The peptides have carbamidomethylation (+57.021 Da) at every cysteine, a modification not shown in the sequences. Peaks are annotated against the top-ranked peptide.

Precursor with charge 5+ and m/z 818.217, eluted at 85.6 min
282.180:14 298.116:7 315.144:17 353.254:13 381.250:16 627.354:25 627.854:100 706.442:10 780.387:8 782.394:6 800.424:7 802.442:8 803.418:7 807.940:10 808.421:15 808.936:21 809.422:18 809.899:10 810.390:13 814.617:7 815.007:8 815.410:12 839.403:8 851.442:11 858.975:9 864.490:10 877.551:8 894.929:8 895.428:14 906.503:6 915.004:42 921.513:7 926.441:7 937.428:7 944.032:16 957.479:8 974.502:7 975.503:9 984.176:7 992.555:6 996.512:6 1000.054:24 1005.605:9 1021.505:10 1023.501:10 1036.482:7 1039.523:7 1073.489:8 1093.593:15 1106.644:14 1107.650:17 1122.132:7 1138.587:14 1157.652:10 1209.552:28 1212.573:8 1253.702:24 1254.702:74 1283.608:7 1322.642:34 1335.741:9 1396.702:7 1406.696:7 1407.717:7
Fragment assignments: nothing assigned
Peptide matches: unassigned

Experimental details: Species sampled: Mus musculus. Sample details: strain: C57BL/6; material: jejunum enterocytes. The proteins underwent trypsin digestion. Fragmentation technique: HCD.